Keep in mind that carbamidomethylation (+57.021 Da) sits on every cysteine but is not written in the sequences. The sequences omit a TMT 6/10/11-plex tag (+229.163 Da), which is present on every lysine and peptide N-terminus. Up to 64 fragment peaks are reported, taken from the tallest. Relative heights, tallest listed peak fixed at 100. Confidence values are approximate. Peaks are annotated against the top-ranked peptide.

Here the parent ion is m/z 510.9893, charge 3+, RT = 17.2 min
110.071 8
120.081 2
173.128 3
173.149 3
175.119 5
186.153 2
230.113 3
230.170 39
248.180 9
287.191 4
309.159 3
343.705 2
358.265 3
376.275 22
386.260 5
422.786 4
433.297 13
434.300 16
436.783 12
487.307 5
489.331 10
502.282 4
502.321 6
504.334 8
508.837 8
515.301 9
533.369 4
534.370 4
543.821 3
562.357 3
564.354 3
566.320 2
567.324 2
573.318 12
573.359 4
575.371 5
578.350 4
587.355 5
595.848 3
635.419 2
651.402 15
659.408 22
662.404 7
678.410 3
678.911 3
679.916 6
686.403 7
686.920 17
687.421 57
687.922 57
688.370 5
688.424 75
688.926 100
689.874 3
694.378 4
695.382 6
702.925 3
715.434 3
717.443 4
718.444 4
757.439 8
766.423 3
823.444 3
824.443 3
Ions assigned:
* 376.275 = y1
* 562.357 = y2
* 659.408 = y3
* 508.837 = y4^2+
* 573.359 = y5^2+
* 287.191 = b1
* 386.260 = b2
* 515.301 = b3
* 436.783 = b4^2+
* 578.350 = b6^2+
* 564.354 = y5-H2O^2+
* 358.265 = a2
* 487.307 = a3
* 230.170 = tag ion
Best match: GVEKPWK, 99%
Formula: C64[13C]12H122N13[15N]3O16; Theoretical neutral mass: 1529.9538 Da; Explained intensity: 21%; Cleavages seen: 6 of 6; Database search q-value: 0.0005; Source protein: Serine-type peptidase-like protein (CTHT_0045610, G0S9E9); Location: 544-550; Protein's organism: Chaetomium thermophilum; Neutral mass: 1529.946 Da; Residues the ladder does not order: none

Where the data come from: Species sampled: Thermochaetoides thermophila. Digestion was done with trypsin. For these measurements the instrument was Q Exactive Plus and fragmentation was done by HCD.